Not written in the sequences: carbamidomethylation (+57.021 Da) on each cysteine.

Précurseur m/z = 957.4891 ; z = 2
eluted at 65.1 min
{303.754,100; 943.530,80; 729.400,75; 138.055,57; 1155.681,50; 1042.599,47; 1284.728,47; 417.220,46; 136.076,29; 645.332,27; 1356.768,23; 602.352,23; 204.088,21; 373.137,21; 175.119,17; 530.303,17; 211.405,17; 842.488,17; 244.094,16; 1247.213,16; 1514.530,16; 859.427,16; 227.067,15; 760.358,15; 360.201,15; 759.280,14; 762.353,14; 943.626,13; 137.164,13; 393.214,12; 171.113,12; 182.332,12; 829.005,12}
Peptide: NEEDAAELVTLAQAVNAR (confident)
Molecular formula: C79H132N24O31 | Calculated mass: 1912.9490 Da | Precursor error: +7.6 ppm | Matched intensity: 48% | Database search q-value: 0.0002 | Order taken from the database: N1-E2, D4-A6, A12-Q13, A14-V15, N16-A17
Ions assigned: 175.119 is y(1), 360.201 is y(3), 530.303 is y(5), 729.400 is y(7), 842.488 is y(8), 943.530 is y(9), 1042.599 is y(10), 1155.681 is y(11), 1284.728 is y(12), 244.094 is b(2), 373.137 is b(3), 759.280 is b(7), 227.067 is b(2)-NH3, 171.113 is internal AV

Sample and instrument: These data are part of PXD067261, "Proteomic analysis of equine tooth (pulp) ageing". The sample was sourced from Equus caballus. Experimental condition: material: dental pulp of cheek tooth; extract: guanidine hydrochloride extract. Proteins were proteolysed with trypsin. Instrument = Q Exactive HF.